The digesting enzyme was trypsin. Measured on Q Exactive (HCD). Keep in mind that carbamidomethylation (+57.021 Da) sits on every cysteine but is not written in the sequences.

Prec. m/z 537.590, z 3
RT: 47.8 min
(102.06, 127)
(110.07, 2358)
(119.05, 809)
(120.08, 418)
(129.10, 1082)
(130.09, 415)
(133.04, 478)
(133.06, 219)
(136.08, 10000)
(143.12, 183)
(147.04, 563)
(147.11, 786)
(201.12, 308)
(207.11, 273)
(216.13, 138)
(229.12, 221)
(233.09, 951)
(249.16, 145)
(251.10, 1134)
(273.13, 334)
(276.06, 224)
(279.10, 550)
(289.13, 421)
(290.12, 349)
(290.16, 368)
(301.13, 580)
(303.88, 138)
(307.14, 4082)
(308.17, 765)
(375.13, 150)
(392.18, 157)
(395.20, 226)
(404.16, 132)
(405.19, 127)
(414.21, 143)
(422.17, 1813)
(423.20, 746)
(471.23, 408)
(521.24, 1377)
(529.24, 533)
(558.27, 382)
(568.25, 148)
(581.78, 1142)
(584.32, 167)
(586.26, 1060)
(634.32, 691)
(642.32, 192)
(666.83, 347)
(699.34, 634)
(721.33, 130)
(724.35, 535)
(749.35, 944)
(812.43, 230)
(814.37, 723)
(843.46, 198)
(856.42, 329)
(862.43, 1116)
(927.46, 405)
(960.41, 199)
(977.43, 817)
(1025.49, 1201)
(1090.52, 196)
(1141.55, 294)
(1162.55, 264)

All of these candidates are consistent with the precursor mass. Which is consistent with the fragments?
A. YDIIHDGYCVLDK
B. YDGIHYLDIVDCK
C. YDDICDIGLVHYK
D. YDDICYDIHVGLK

Select B (YDGIHYLDIVDCK).

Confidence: secure
Assigned peaks: imm(H) at 110.07, y1-H2O at 129.10, y1-NH3 at 130.09, imm(C(cam)) at 133.04, imm(Y) at 136.08, y1 at 147.11, internal-LD-CO at 201.12, internal-LD at 229.12, a2 at 251.10, internal-HY-CO at 273.13, internal-DC at 276.06, b2 at 279.10, y2-H2O at 289.13, y2-NH3 at 290.12, internal-HY at 301.13, y2 at 307.14, internal-GIH at 308.17, internal-VDC at 375.13, internal-YLD at 392.18, y3-H2O at 404.16, internal-IHY at 414.21, y3 at 422.17, internal-DGIH at 423.20, internal-GIHY at 471.23, y4 at 521.24, internal-HYLD at 529.24, a5 at 558.27, b5-H2O at 568.25, y9++ at 581.78, b5 at 586.26, y5 at 634.32, y11++ at 666.83, y12++ at 724.35, y6 at 749.35, y7 at 862.43, b8 at 977.43, y8 at 1025.49, b9 at 1090.52, y9 at 1162.55